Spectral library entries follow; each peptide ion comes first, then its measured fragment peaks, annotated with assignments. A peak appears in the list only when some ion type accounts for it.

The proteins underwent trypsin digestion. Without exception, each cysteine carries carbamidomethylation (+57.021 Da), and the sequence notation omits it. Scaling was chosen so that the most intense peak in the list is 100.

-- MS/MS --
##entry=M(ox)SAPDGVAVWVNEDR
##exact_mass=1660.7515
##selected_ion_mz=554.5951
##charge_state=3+
|m/z|Relative|ion|
|:---|:---|:---|
|158.088|30|y1-NH3|
|175.115|67|y1|
|235.073|58|b2|
|270.107|54|int PDG|
|273.118|32|y2-NH3|
|288.110|23|b3-H2O|
|290.145|48|y2|
|306.112|45|b3|
|369.182|41|int PDGV|
|516.208|51|y4-NH3|
|533.245|65|y4|
|575.227|34|b6|
|632.305|100|y5|
|656.275|28|b7-H2O|
|674.292|35|b7|
|818.390|52|y6|
|917.463|28|y7|
Conf.: almost certain

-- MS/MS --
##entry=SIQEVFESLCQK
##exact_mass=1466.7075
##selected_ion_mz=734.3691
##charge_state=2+
|m/z|Relative|ion|
|:---|:---|:---|
|173.126|100|a2|
|201.116|92|b2|
|364.151|31|int FES|
|435.209|78|y3|
|441.207|31|b4-NH3|
|458.224|73|b4|
|618.293|31|y5-NH3|
|635.331|38|y5|
|746.384|38|y6-H2O|
|764.365|69|y6|
|833.421|25|b7|
|911.455|42|y7|
|1010.511|33|y8|
Conf.: almost certain

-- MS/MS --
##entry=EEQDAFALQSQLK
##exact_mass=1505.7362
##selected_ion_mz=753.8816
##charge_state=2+
|m/z|Relative|ion|
|:---|:---|:---|
|84.043|100|imm E-H2O|
|86.095|33|imm L/I|
|101.069|45|imm Q|
|120.083|25|imm F|
|129.102|21|y1-H2O|
|147.110|27|y1|
|231.098|52|a2|
|241.080|51|b2-H2O|
|260.193|23|y2|
|315.125|35|int QDA|
|329.176|27|int LQS|
|334.140|32|int DAF|
|369.142|65|b3-H2O|
|405.180|32|int DAFA|
|475.292|48|y4|
|484.171|63|b4-H2O|
|555.207|24|b5-H2O|
|603.330|23|y5|
|787.464|34|y7|
|934.542|36|y8|
Conf.: almost certain